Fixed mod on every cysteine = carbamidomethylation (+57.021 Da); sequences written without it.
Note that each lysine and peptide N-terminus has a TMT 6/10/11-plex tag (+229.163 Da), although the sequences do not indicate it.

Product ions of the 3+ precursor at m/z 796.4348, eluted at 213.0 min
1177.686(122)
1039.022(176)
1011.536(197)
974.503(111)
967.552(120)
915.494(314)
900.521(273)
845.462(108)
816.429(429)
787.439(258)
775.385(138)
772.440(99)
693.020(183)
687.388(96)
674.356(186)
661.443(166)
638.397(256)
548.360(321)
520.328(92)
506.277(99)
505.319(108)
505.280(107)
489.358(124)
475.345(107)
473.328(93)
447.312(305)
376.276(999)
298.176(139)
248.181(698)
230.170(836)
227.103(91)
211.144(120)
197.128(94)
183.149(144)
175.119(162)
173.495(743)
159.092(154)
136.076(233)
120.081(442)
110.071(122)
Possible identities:
#1 SLEDLIFESLPENASHK	strong
Formula: C101[13C]8H173N23[15N]2O34
Calculated monoisotopic mass: 2386.2786 Da
Precursor mass error: +1.7 ppm
Explained intensity: 37%
Backbone bonds with an ion: 5 of 16
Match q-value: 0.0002
Observed mass: 2386.283 Da
Peak annotations:
mz,ion
110.071,imm. H
120.081,imm. F
230.170,intact tag
298.176,internal SLP
376.276,y1
506.277,y7 2+
674.356,b4
787.439,b5
900.521,b6
1011.536,y7

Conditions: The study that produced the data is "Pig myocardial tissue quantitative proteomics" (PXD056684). Source species: Sus scrofa domesticus. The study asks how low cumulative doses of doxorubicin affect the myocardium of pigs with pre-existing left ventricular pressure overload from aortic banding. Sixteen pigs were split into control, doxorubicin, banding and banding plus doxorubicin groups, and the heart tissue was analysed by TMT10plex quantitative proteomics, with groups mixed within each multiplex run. Recorded for this sample: strain: Large White; material: myocardial tissue. Cleavage enzyme: trypsin. The fragmentation method was HCD, and the measurements were made on Orbitrap Fusion.